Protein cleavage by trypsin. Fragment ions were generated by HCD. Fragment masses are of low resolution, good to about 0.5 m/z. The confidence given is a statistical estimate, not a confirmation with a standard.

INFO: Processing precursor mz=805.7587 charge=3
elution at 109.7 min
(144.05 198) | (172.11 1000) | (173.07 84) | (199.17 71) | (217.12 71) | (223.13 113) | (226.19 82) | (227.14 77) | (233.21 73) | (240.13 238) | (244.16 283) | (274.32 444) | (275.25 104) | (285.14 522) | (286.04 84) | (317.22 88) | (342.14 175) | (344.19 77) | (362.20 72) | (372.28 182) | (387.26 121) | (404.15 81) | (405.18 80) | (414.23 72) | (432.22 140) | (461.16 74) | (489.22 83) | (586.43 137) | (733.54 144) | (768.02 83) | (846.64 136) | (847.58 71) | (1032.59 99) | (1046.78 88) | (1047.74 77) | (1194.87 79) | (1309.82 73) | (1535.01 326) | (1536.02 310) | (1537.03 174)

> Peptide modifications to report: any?
Yes. Mods: carbamylation on the N-terminus.

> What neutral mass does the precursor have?
Neutral mass: 2414.254 Da; formula: (m/z − 1.00728) × 3.

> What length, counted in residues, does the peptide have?
Number of residues: 21.

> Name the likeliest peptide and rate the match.
(carb)-QLFSGGTFPEDFSILFTIKPK
Confidence: 0.90
Other contenders: none

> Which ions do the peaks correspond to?
a1 = 144.05, b1 = 172.11, y2-H2O = 226.19, y2 = 244.16, b2 = 285.14, b6++ = 317.22, y3 = 372.28, b3-H2O = 414.23, b3 = 432.22, y5 = 586.43, y6 = 733.54, y13++ = 768.02, y7 = 846.64, y7 M+1 = 847.58, y9 = 1046.78, y13 = 1535.01, y13 M+1 = 1536.02